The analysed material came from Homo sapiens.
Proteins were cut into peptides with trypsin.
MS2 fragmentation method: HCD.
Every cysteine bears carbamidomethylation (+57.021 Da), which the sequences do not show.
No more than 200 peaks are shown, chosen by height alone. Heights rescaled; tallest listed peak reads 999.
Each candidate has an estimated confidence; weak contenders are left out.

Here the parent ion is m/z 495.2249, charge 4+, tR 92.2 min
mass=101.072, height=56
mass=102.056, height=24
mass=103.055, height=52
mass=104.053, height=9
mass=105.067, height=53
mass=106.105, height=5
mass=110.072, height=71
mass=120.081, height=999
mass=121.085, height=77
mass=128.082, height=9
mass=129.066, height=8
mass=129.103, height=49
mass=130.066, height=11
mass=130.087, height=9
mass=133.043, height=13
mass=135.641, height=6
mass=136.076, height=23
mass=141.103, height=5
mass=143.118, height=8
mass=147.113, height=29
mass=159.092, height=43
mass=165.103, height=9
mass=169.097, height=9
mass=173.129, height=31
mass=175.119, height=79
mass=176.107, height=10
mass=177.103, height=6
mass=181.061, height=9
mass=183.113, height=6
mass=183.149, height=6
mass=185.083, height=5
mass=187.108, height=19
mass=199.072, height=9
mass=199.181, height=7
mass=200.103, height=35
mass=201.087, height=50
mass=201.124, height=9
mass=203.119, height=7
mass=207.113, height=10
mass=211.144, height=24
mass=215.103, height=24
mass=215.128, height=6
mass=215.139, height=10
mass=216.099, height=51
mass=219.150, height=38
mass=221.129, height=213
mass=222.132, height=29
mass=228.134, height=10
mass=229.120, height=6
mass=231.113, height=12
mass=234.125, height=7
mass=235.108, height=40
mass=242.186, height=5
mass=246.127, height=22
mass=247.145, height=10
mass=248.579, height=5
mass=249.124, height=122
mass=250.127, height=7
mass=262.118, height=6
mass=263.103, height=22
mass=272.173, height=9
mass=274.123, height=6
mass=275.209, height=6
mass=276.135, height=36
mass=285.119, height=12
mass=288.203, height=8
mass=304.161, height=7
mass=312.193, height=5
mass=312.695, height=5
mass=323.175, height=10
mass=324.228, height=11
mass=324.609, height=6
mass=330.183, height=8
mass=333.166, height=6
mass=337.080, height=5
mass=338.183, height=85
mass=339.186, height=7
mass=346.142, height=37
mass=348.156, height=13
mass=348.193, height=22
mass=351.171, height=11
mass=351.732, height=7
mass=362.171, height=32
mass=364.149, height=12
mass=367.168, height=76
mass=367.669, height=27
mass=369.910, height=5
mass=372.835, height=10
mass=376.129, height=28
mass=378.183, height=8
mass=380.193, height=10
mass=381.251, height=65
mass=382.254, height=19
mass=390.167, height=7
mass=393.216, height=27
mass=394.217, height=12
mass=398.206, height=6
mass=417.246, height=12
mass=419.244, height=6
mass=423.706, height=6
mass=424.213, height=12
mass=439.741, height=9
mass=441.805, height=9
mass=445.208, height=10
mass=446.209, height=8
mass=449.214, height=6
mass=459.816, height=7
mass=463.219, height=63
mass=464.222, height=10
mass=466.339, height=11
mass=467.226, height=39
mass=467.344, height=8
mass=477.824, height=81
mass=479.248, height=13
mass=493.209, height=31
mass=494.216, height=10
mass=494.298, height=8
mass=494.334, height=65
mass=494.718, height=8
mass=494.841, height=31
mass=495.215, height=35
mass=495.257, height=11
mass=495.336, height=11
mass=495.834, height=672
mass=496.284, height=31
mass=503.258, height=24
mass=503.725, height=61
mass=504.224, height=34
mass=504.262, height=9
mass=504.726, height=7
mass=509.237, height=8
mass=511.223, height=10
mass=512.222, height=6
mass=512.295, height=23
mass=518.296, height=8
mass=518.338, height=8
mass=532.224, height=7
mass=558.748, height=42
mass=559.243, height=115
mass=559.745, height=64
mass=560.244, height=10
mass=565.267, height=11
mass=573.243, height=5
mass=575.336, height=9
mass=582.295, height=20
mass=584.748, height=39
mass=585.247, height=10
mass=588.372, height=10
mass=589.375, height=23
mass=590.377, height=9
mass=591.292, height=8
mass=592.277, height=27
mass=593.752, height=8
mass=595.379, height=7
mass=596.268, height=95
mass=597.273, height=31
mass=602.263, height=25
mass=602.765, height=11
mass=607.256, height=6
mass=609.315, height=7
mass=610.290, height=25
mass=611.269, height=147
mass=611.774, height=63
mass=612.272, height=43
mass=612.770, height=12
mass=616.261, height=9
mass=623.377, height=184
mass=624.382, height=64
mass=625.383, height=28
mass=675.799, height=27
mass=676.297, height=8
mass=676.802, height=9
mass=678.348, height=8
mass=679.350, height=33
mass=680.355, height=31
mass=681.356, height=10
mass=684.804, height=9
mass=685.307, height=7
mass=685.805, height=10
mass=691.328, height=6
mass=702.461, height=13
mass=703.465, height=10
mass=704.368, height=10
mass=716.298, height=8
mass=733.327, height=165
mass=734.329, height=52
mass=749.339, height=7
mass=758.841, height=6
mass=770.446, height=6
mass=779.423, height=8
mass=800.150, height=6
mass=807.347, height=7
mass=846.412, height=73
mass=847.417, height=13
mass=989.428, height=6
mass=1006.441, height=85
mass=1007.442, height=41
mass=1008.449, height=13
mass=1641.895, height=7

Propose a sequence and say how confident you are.
TFVDFFSQCLHEEYR (very high)

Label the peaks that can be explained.
175.119  y1
338.183  y2
467.226  y3
596.268  y4
733.327  y5
367.168  y5++
846.412  y6
423.706  y6++
1006.441  y7
503.725  y7++
611.269  y9++
684.804  y10++
249.124  b2
348.193  b3
463.219  b4
610.290  b5
449.214  y3-H2O
716.298  y5-NH3
558.748  y8-H2O++
559.243  y8-NH3++
602.263  y9-H2O++
675.799  y10-H2O++
749.339  y11-H2O++
807.347  y12-NH3++
231.113  b2-H2O
330.183  b3-H2O
445.208  b4-H2O
592.277  b5-H2O
221.129  a2
582.295  a5
187.108  internal VD-CO
207.113  internal FS-CO
215.103  internal VD
216.099  internal SQ
219.150  internal FV-CO
235.108  internal FS
246.127  internal CL-CO
247.145  internal FV
263.103  internal DF
274.123  internal CL
362.171  internal FVD
376.129  internal SQC
380.193  internal LHE
509.237  internal FVDF
101.072  imm Q
102.056  imm E
110.072  imm H
120.081  imm F
133.043  imm C(cam)
136.076  imm Y
121.085  imm F isotope
222.132  a2 isotope
250.127  b2 isotope
339.186  y2 isotope
367.669  y5++ isotope
464.222  b4 isotope
504.224  y7++ isotope
504.726  y7++ 2nd isotope
559.745  y8-NH3++ isotope
560.244  y8-NH3++ 2nd isotope
597.273  y4 isotope
602.765  y9-H2O++ isotope
611.774  y9++ isotope
612.272  y9++ 2nd isotope
612.770  y9++ 3rd isotope
676.297  y10-H2O++ isotope
676.802  y10-H2O++ 2nd isotope
685.307  y10++ isotope
685.805  y10++ 2nd isotope
734.329  y5 isotope
847.417  y6 isotope
1007.442  y7 isotope
1008.449  y7 2nd isotope

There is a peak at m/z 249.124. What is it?
The ion b2 accounts for m/z 249.124: the first 2 residues (TF), charge 1+.